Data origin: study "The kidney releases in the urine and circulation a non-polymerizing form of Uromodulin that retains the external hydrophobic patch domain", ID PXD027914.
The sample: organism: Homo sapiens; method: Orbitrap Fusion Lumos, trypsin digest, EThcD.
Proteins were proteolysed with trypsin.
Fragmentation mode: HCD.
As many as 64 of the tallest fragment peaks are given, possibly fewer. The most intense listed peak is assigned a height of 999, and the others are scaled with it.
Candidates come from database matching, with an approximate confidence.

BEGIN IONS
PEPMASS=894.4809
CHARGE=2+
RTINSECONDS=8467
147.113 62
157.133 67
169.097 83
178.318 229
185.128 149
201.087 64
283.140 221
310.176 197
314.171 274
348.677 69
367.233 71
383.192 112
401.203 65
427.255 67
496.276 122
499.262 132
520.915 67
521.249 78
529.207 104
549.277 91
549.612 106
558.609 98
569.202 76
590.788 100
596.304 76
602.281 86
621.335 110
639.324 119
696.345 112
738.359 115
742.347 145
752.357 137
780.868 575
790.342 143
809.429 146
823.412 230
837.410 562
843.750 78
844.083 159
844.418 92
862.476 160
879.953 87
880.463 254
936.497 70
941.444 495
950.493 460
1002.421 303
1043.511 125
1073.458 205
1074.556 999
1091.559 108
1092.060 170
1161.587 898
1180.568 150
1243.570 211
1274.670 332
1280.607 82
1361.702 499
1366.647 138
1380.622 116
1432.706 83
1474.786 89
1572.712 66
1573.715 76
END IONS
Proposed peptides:
1. LAELSLSPDQLGFLER: 0.99
Modifications: none
Calculated mass: 1786.9465 Da
Intensity explained: 33%
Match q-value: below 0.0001
Residues the ladder does not order: L1-A2, P8-D9, Q10-L11, G12-R16
Fragment ions: 621.335 -> y5, 862.476 -> y7, 1074.556 -> y9, 1161.587 -> y10, 1274.670 -> y11, 1361.702 -> y12, 1474.786 -> y13, 185.128 -> b2, 314.171 -> b3, 427.255 -> b4, 496.276 -> b5-H2O, 157.133 -> a2, 401.203 -> internal AELS
Likely co-fragmented peptide: NRLDQDTSIHWHGIILPANMDGVPGLSFHGIAPDGMYEYK, 5+, precursor 893.84. Ions: 147.113 -> y1, 310.176 -> y2, 499.262 -> b4, 602.281 -> y4, 742.347 -> b6, 790.342 -> y6, 1002.421 -> y8, 1043.511 -> b9, 1073.458 -> y9, 1180.568 -> b10, 1243.570 -> y11, 1366.647 -> b11, 1380.622 -> y12